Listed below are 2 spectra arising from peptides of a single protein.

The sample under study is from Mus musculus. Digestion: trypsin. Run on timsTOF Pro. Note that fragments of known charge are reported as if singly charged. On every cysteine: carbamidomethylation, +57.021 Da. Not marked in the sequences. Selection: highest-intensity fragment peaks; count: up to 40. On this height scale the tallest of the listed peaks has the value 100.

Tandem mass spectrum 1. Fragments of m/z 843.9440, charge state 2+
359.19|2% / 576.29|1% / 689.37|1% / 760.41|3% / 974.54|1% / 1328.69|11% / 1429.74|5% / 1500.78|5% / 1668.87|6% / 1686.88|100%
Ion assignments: precursor at 1686.88; y10 at 1328.69; y12 at 1500.78; y11 at 1429.74; y6 at 760.41; b4 at 359.19; y4 at 576.29; y5 at 689.37; y7 at 974.54
Possible peptides:
- SVATPEQK[hydroxyisobutyryl]ALTYHR (prob. 0.90)

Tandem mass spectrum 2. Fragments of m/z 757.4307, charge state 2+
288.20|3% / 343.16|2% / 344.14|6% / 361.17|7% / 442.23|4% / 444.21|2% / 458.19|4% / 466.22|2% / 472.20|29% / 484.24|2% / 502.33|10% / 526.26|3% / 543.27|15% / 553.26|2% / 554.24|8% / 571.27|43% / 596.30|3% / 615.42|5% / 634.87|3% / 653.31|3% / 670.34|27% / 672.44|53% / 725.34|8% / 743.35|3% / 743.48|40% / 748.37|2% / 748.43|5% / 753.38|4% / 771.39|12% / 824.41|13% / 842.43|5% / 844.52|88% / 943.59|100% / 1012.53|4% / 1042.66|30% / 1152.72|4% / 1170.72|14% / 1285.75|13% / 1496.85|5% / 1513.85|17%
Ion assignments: y8 at 943.59; y7 at 844.52; y5 at 672.44; b5 at 571.27; y6 at 743.48; y9 at 1042.66; b4 at 472.20; b6 at 670.34; precursor at 1513.85; a5 at 543.27; y10 at 1170.72; y11 at 1285.75; b8-H2O at 824.41; b7 at 771.39; y3 at 502.33; b5-NH3 at 554.24; b3 at 344.14; precursor-H2O(2+) at 748.43; y4 at 615.42; b8 at 842.43; b10 at 1012.53; b7-H2O at 753.38; internal-DQVV at 442.23; y10-H2O at 1152.72; b6-NH3 at 653.31; y11-NH3(2+) at 634.87; y2 at 288.20; a4 at 444.21; b5-H2O at 553.26; internal-DQV at 343.16
Possible peptides:
- DIDQVVTAGLK[hydroxyisobutyryl]IR (prob. 0.90)

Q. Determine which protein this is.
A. Glutathione hydrolase 1 proenzyme (Ggt1, Q60928).

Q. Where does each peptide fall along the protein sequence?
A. SVATPEQKALTYHR (301-314), DIDQVVTAGLKIR (517-529).

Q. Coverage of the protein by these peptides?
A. The sequence coverage is 27 of 568 residues, equal to 5%.